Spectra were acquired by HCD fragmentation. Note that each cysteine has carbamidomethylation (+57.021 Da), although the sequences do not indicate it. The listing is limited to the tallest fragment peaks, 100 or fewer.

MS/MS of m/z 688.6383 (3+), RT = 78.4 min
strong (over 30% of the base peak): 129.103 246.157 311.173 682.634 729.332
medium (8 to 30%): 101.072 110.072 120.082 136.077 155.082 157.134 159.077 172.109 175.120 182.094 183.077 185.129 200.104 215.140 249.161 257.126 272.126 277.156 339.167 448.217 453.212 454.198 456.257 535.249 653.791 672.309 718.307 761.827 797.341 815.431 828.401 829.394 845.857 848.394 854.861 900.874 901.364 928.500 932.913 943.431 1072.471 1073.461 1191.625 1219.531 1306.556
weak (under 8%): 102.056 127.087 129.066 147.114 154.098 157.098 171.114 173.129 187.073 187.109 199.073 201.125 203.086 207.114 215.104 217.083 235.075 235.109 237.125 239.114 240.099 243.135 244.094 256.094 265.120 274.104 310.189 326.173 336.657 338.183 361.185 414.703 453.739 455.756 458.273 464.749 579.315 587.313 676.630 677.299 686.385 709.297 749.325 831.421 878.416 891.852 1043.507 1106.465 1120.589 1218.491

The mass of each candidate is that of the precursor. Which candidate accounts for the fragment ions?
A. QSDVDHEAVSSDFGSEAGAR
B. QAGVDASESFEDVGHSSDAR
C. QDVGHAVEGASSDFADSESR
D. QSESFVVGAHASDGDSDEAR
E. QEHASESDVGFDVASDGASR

B
Series b and y, matched ions: 4 for A, 21 for B, 2 for C, 2 for D and 1 for E.

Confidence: firm
Fragment ions:
101.072 a(1)
102.056 imm E
110.072 imm H
120.082 imm F
129.066 internal-AG
129.103 internal-GV-CO
157.098 internal-GV
159.077 internal-AS
172.109 a(2)
175.120 y(1)
182.094 b(2)-H2O
183.077 b(2)-NH3
187.073 internal-DA
187.109 internal-VD-CO
199.073 internal-SE-H2O
200.104 b(2)
207.114 internal-SF-CO
215.104 internal-VD
217.083 internal-SE
235.109 internal-SF
239.114 b(3)-H2O
240.099 b(3)-NH3
246.157 y(2)
256.094 internal-DAS-H2O
257.126 b(3)
272.126 internal-GVD
274.104 internal-DAS
336.657 y(6)²⁺
338.183 b(4)-H2O
339.167 b(4)-NH3
361.185 y(3)
414.703 y(8)²⁺
448.217 y(4)
453.212 b(5)-H2O
454.198 b(5)-NH3
535.249 y(5)
653.791 y(12)²⁺
672.309 y(6)
682.634 prec-H2O³⁺
718.307 y(13)²⁺
729.332 y(7)
761.827 y(14)²⁺
797.341 y(15)²⁺
828.401 y(8)
845.857 y(16)-H2O²⁺
854.861 y(16)²⁺
900.874 b(18)-H2O²⁺
901.364 b(18)-NH3²⁺
932.913 y(18)²⁺
943.431 y(9)
1072.471 y(10)
1218.491 b(12)-H2O
1219.531 y(11)